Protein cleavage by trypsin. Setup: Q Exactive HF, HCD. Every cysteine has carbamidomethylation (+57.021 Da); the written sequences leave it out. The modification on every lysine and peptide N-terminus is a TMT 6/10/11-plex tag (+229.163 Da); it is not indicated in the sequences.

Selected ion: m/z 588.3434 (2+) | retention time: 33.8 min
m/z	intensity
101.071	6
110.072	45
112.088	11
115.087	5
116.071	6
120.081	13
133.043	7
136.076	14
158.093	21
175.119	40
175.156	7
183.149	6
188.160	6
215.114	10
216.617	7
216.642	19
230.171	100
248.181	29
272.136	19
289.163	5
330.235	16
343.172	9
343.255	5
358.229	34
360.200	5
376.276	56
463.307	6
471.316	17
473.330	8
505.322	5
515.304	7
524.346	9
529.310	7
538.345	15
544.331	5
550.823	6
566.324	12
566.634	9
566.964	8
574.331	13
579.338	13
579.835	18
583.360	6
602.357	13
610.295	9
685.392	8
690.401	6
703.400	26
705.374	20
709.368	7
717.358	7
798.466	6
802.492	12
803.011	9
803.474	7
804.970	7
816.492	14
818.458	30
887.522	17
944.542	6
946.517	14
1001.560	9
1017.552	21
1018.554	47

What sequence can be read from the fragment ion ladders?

A neutral mass of 1174.672 Da follows from the precursor at m/z 588.3434 with charge 2+.

The y-ion series, read from the C-terminus, with a start of 19.018 (water plus a proton):
y1 175.119: +156.101 = R
y(n) 289.163: +114.044 = maybe N, or G + G
y(n) 360.200: +71.037 = A
y(n) 574.331: +214.131 = a gap that could be L/I + T
y(n) 705.374: +131.043 = M
y(n) 818.458: +113.084 = L/I
Last y ion to whole peptide (MH+): 357.22 = Q with the terminal +229.16

We read the b series from the N-terminus, starting from a proton (1.007):
b1 358.229: +357.222 = Q with the terminal +229.16
b2 471.316: +113.087 = L/I
b3 602.357: +131.041 = M
b4 703.400: +101.043 = T
b5 816.492: +113.092 = L/I
b6 887.522: +71.030 = A
b7 944.542: +57.020 = G
b8 1001.560: +57.018 = G
MH+ - H2O - last b ion: 156.11 = R

The matched peptide is QLMTLAGGR, calculated mass 1174.670 Da. The steps do not tell L from I, so the letters chosen there are not shown by the ladders.

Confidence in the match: almost certain
Fragment ions: [(230.171, "intact tag"), (175.119, "y1+"), (358.229, "b1+"), (818.458, "y8+"), (703.400, "b4+"), (158.093, "y1-NH3+"), (705.374, "y7+"), (272.136, "y3-NH3+"), (579.835, "precursor-NH3++"), (471.316, "b2+"), (887.522, "b6+"), (330.235, "a1+"), (816.492, "b5+"), (602.357, "b3+"), (574.331, "y6+"), (579.338, "precursor-H2O++"), (112.088, "imm. R-NH3"), (215.114, "y2-NH3+"), (343.172, "y4-NH3+"), (1001.560, "b8+"), (685.392, "b4-H2O+"), (101.071, "imm. Q"), (944.542, "b7+"), (798.466, "b5-H2O+"), (360.200, "y4+"), (289.163, "y3+")]